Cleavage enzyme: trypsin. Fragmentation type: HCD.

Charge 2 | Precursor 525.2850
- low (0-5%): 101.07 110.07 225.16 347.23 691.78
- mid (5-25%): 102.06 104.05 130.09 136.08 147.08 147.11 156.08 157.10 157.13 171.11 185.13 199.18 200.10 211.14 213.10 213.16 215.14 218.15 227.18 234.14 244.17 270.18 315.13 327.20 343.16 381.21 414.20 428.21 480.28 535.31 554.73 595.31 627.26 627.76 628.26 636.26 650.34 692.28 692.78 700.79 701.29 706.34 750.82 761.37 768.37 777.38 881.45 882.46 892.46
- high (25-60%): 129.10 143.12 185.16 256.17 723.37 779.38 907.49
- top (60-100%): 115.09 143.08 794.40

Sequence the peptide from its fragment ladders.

Taking the precursor at m/z 525.2850 with its charge of 2+, we get a neutral mass of 1048.555 Da.

Reading from the C-terminal end, the y series starts at water plus a proton (19.018):
y1 147.11: +128.09 = K
y2 218.15: +71.04 = A
y3 381.21: +163.06 = Y
y4 480.28: +99.07 = V
y5 595.31: +115.03 = D
y6 723.37: +128.06 = Q
y7 794.40: +71.03 = A
y8 907.49: +113.09 = L/I
Remainder from the last y ion to MH+: 142.07 = maybe A + A

b fragments, read from the N-terminus, starting with one proton (1.007):
b? 143.08: +142.07 = maybe A + A
b? 256.17: +113.09 = L/I
b? 327.20: +71.03 = A

So far the sequence reads <142.07>LAQDVYAK, with masses in place of the unread parts. Mass does not tell L from I, so L stands for either.

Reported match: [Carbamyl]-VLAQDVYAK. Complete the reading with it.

142.07 = [Carbamyl]-V (calculated 142.074)
Whole peptide: calculated 1048.555 Da, measured 1048.555.

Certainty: 99%
Annotation:
101.07: imm(Q)
115.09: a1
129.10: y1-H2O
130.09: y1-NH3
136.08: imm(Y)
143.08: b1
147.11: y1
157.13: internal-LA-CO
185.13: internal-LA
200.10: internal-AQ
218.15: y2
256.17: b2
315.13: internal-AQD
327.20: b3
343.16: internal-QDV
381.21: y3
414.20: internal-AQDV
428.21: internal-LAQD
480.28: y4
595.31: y5
706.34: y6-NH3
723.37: y6
777.38: y7-NH3
794.40: y7
907.49: y8